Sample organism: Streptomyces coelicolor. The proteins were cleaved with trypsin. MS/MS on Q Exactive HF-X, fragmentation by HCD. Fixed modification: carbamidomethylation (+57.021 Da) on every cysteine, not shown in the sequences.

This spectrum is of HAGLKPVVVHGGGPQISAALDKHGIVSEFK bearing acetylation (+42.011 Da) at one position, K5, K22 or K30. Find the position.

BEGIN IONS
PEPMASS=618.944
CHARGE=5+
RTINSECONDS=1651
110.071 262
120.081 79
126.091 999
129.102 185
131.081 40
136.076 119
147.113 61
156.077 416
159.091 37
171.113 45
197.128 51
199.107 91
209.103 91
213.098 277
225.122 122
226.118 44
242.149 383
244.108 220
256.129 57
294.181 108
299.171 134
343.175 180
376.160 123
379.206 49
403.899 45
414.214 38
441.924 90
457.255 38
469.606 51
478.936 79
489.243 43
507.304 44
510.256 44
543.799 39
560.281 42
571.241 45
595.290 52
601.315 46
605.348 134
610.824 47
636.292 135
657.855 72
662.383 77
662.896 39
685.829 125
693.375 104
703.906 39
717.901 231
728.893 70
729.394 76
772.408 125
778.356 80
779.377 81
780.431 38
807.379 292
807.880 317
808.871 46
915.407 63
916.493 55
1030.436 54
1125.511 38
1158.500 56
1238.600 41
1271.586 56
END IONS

K22, not K30, is consistent with y1+ at 147.113, y2+ at 294.181 and y8+ at 916.493. The ions b13++ at 605.348, b15++ at 717.901 and y14++ at 772.408 fit K22 and not K5. Result: site K22, HAGLKPVVVHGGGPQISAALDK[Acetyl]HGIVSEFK.

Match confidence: 99%
Annotated peaks: 110.071 -> imm H, 120.081 -> imm F, 126.091 -> imm K(ac)-NH3, 129.102 -> y1-H2O+, 147.113 -> y1+, 209.103 -> b2+, 242.149 -> int. AGL, 294.181 -> y2+, 379.206 -> b4+, 403.899 -> b13+++, 478.936 -> b15+++, 507.304 -> b5+, 510.256 -> y4+, 543.799 -> y9++, 601.315 -> y10++, 605.348 -> b13++, 657.855 -> y11++, 693.375 -> y12++, 717.901 -> b15++, 728.893 -> y13++, 729.394 -> y13++ isotope, 772.408 -> y14++, 916.493 -> y8+